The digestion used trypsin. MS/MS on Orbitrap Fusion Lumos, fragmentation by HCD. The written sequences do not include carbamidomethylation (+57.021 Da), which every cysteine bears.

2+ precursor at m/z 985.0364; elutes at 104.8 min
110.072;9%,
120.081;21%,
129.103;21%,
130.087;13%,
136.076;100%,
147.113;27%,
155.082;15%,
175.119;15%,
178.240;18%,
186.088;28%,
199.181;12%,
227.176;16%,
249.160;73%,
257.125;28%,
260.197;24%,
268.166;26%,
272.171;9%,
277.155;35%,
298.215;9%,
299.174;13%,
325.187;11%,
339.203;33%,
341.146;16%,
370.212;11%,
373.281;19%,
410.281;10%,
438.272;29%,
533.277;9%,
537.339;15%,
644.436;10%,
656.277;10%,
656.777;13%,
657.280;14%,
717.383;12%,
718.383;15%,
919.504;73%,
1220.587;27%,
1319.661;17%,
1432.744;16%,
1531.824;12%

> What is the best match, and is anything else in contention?
PGLAVVLVGEDPASQVYVR, very likely, 90%

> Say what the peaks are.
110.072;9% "?",
120.081;21% "?",
129.103;21% "?",
130.087;13% "?",
136.076;100% "immonium Y",
147.113;27% "?",
155.082;15% "b_2",
175.119;15% "y_1",
178.240;18% "?",
186.088;28% "?",
199.181;12% "?",
227.176;16% "?",
249.160;73% "?",
257.125;28% "?",
260.197;24% "?",
268.166;26% "b_3",
272.171;9% "?",
277.155;35% "?",
298.215;9% "?",
299.174;13% "?",
325.187;11% "?",
339.203;33% "b_4",
341.146;16% "?",
370.212;11% "?",
373.281;19% "?",
410.281;10% "?",
438.272;29% "b_5",
533.277;9% "?",
537.339;15% "b_6",
644.436;10% "?",
656.277;10% "?",
656.777;13% "?",
657.280;14% "?",
717.383;12% "?",
718.383;15% "?",
919.504;73% "y_8",
1220.587;27% "y_11",
1319.661;17% "y_12",
1432.744;16% "y_13",
1531.824;12% "y_14"

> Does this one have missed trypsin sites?
Zero missed sites.

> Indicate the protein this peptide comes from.
Bifunctional protein FolD (folD, Q2RIB4), residues 33 to 51.